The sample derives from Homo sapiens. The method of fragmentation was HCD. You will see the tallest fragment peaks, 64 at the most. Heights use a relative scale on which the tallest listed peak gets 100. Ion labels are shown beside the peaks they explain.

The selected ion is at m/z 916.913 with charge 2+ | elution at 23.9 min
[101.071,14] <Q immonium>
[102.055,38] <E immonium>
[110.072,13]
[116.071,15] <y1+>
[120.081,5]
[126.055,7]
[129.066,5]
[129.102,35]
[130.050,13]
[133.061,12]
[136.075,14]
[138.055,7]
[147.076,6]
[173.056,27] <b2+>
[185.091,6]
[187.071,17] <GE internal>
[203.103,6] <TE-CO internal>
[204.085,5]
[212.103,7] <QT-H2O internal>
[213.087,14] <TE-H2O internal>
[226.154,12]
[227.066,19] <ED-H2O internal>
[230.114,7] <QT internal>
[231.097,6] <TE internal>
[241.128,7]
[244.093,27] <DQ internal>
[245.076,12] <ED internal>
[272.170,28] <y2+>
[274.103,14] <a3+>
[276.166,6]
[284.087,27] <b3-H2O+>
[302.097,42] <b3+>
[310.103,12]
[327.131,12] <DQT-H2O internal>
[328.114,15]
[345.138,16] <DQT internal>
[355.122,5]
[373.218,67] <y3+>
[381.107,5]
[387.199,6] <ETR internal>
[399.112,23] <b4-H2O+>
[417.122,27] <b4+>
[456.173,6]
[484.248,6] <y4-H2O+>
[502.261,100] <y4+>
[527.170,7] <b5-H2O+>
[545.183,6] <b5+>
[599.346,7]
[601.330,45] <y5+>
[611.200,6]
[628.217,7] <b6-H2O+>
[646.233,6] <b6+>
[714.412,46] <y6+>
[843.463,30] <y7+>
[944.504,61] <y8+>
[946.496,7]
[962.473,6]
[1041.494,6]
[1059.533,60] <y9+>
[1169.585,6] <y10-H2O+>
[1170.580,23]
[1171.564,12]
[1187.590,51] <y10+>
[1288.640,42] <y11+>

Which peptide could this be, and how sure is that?
DGEDQTQDTELVETRP (prob. 99%)

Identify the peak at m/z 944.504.
Identity of m/z 944.504: y8+ - the last 8 residues (TELVETRP), charge 1+.

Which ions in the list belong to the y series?
y1, y2, y3, y4, y5, y6, y7, y8, y9, y10 and y11.

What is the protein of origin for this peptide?
HLA class I histocompatibility antigen, A alpha chain (HLA-A, P04439), residues 244 to 259 (not unique: other genes encoding it, 3).